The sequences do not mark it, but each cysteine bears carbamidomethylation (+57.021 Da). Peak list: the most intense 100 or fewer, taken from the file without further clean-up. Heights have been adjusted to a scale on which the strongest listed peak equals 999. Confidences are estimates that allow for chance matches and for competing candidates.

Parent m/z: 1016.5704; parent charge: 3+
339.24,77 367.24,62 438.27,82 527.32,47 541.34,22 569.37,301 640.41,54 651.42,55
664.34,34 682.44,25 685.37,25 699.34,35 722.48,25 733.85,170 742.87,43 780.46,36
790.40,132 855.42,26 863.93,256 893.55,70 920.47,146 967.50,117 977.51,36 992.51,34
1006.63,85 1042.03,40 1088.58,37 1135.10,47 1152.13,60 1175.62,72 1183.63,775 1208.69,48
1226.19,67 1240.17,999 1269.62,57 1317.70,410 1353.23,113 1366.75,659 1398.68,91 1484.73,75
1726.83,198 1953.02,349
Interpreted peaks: 569.37 [y6], 682.44 [y7], 967.50 [b10], 1269.62 [b14], 699.34 [b16^2+], 1484.73 [b17], 742.87 [b17^2+], 1726.83 [b19], 863.93 [b19^2+], 920.47 [b20^2+], 1953.02 [b21], 1183.63 [b25^2+], 1240.17 [b26^2+], 1366.75 [b29^2+], 733.85 [b17-H2O^2+], 790.40 [b18-H2O^2+], 367.24 [VLPG internal], 438.27 [PGVIA internal]
Call: VGVAGVM(ox)SHISTGGGASLELLEGKVLPGVIAL
Estimated probability: 0.80
Could also be: VGVAGVMSH(ox)ISTGGGASLELLEGKVLPGVIAL - 0.10
Source protein: Phosphoglycerate kinase 1, chloroplastic (PGK1, Q9LD57); Species: Arabidopsis thaliana; Measured neutral mass: 3046.689 Da

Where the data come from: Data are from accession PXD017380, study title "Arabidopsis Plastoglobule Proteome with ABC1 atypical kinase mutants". The sample derives from Arabidopsis thaliana. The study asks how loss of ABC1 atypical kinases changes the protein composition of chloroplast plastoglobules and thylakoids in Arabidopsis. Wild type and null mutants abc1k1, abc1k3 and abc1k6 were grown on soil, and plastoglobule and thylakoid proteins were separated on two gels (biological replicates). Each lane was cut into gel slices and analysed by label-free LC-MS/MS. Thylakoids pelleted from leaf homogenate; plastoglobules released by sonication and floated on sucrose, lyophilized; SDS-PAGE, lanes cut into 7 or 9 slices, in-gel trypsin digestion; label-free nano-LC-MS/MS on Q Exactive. Recorded for this sample: strain: Col-0; time: 2.5 weeks growth; medium: soil, 16 hour photoperiod. Proteolytic enzyme: trypsin. The data come from Q Exactive.